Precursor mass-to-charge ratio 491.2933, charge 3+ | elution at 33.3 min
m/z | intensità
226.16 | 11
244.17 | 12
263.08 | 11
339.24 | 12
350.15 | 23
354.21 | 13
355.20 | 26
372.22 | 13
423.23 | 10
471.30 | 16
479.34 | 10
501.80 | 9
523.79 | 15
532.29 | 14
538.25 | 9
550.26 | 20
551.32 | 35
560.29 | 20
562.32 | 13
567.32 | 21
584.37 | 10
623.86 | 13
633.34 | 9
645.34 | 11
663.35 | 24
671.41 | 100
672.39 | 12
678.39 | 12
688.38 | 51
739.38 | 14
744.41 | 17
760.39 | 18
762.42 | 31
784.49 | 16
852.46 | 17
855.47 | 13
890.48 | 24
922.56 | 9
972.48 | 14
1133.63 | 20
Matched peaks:
* 244.17 = y2 +PK
* 372.22 = y3 +Q
* 471.30 = y4 +V
* 584.37 = y5 +I
* 671.41 = y6 +S
* 784.49 = y7 +I
* 1133.63 = y10 +PDH
* 567.32 = y10^2
* 623.86 = y11^2 +L
* 672.39 = y12^2 +P
* 226.16 = b2 +KP
* 339.24 = b3 +L
* 551.32 = b5 +PD
* 688.38 = b6 +H
* 354.21 = y3-H2O
* 355.20 = y3-NH3
* 350.15 = internal PDH
* 423.23 = internal PLPD
* 550.26 = internal PDHIS
* 663.35 = internal PDHISI
Suggested sequence: KPLPDHISIVQPK, confident, 99%
Modifications: none
Molecular formula: C68H114N18O18
Theoretical neutral mass: 1470.8558 Da
Mass error: +1.5 ppm
Cleavages seen: 10 of 12

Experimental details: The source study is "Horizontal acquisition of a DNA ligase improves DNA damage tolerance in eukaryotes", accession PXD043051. organism=Adineta vaga. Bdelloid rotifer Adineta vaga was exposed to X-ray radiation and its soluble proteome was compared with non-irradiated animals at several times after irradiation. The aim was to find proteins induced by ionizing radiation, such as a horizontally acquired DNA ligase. Recorded for this sample: material: whole animal soluble protein extract. The digest was prepared with trypsin. The data come from timsTOF Pro.